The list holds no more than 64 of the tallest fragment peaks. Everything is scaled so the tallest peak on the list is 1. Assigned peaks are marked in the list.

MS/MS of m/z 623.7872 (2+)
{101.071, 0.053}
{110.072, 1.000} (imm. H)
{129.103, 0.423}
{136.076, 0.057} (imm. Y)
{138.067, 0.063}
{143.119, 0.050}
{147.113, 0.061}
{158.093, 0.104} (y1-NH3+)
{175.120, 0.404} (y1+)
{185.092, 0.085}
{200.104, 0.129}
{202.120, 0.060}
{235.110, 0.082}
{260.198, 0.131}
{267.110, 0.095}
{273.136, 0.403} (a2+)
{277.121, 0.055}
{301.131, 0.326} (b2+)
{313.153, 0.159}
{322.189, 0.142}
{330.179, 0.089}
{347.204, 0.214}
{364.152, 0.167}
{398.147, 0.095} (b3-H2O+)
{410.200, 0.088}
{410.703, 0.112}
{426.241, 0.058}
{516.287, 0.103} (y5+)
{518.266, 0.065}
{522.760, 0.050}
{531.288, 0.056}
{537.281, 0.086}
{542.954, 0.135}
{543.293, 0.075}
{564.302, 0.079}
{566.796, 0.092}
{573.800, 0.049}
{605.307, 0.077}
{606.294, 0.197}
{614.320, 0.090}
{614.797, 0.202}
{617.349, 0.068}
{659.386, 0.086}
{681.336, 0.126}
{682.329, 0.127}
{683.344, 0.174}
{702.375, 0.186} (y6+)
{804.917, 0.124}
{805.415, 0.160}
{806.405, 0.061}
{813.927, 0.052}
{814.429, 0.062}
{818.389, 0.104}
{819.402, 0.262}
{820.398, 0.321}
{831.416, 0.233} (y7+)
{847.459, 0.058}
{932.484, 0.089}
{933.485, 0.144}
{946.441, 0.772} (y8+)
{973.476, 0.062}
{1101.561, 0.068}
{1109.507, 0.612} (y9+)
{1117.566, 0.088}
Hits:
#1 HYDEWANGVR [99%]
Modifications: none | Formula: C55H75N17O17 | Calculated monoisotopic mass: 1245.5527 Da | Mass error: +5.7 ppm | Cleavages seen: 6 of 9 | Precursor neutral mass: 1245.560 Da

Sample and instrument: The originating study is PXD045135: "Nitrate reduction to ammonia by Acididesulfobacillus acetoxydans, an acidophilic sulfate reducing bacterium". The origin of the sample is Acididesulfobacillus acetoxydans. Experimental condition: strain: DSM 29876; material: cells; medium: anoxic basal medium with glycerol and yeast extract; time: mid-exponential phase; treatment: nitrate as electron acceptor (20 mM nitrate). Proteolysis was carried out with trypsin. The instrument was Orbitrap Exploris 480, and the fragmentation method was HCD.